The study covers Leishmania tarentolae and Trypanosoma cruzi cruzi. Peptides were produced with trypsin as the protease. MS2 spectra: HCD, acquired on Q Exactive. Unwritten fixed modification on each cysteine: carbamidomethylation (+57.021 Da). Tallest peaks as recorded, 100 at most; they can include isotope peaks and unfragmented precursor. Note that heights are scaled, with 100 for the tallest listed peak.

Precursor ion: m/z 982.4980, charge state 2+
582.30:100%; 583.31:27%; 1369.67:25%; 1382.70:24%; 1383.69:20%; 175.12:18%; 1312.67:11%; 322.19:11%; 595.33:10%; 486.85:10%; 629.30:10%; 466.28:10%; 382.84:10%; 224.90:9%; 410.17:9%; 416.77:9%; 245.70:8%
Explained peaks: 175.12 is y1, 322.19 is y2, 466.28 is b4, 582.30 is y4, 583.31 is y4 iso1, 595.33 is b5, 1312.67 is y11, 1369.67 is y12, 1382.70 is b13, 1383.69 is b13 iso1
Sequence: TKVHEGLGTSEKDPYFR, probability 0.90
Precursor error: +0.8 ppm
Share of listed intensity explained: 80%
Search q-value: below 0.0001
Source protein: Uncharacterized protein (LtaPh_2706400, A0A640KK59)
Organism: Leishmania tarentolae
Observed mass: 1962.981 Da